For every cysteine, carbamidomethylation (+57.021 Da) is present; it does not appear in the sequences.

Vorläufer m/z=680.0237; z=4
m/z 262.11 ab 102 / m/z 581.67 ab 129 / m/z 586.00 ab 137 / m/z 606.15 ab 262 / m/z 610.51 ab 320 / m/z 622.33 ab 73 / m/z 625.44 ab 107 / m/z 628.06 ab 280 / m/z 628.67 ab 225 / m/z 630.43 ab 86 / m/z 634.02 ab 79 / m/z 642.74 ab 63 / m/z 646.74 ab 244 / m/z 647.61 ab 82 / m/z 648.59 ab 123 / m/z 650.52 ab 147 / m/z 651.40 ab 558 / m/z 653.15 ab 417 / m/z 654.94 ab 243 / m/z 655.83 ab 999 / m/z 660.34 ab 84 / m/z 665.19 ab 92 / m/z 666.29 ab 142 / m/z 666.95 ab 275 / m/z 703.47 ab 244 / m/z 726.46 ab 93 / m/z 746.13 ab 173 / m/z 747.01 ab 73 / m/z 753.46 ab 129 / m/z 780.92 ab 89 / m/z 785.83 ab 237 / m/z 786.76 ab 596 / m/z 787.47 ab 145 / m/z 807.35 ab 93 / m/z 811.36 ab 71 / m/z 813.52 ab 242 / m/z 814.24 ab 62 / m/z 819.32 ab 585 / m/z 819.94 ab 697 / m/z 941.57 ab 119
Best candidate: TCTTEQDGNES(ph)DGKSDSVTGGAHQR
Confidence in the match: very low, 35%
Runners-up: TCTTEQDGNESDGKSDS(ph)VTGGAHQR (very low, 15%); TCT(ph)TEQDGNESDGKSDSVTGGAHQR (very low, 10%); TCTTEQDGNESDGKS(ph)DSVTGGAHQR (very low, 10%); none of these (very low, 30%)
Identified fragments for the leading candidate:
m/z 262.11 ab 102 ann b2 / m/z 581.67 ab 129 ann none / m/z 586.00 ab 137 ann none / m/z 606.15 ab 262 ann none / m/z 610.51 ab 320 ann none / m/z 622.33 ab 73 ann none / m/z 625.44 ab 107 ann y6 / m/z 628.06 ab 280 ann y18^3 / m/z 628.67 ab 225 ann none / m/z 630.43 ab 86 ann none / m/z 634.02 ab 79 ann none / m/z 642.74 ab 63 ann none / m/z 646.74 ab 244 ann none / m/z 647.61 ab 82 ann none / m/z 648.59 ab 123 ann none / m/z 650.52 ab 147 ann y13^2 / m/z 651.40 ab 558 ann none / m/z 653.15 ab 417 ann none / m/z 654.94 ab 243 ann none / m/z 655.83 ab 999 ann parent-H3PO4^4 / m/z 660.34 ab 84 ann none / m/z 665.19 ab 92 ann none / m/z 666.29 ab 142 ann none / m/z 666.95 ab 275 ann none / m/z 703.47 ab 244 ann none / m/z 726.46 ab 93 ann y7 / m/z 746.13 ab 173 ann none / m/z 747.01 ab 73 ann none / m/z 753.46 ab 129 ann b14-H3PO4^2 / m/z 780.92 ab 89 ann none / m/z 785.83 ab 237 ann y22^3 / m/z 786.76 ab 596 ann none / m/z 787.47 ab 145 ann none / m/z 807.35 ab 93 ann y8-H2O or y16-H3PO4^2 / m/z 811.36 ab 71 ann none / m/z 813.52 ab 242 ann none / m/z 814.24 ab 62 ann none / m/z 819.32 ab 585 ann b7-NH3 or y23^3 / m/z 819.94 ab 697 ann none / m/z 941.57 ab 119 ann y18^2

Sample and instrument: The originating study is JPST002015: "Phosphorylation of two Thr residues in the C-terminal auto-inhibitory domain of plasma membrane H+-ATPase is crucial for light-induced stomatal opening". Organism: Arabidopsis thaliana. Sample conditions: material: guard cell protoplasts; extract: phosphopeptides (HAMMOC enrichment). Proteolysis: trypsin. The mass spectrometer used for acquisition was LTQ Orbitrap. Fragment tolerance: 0.5 m/z.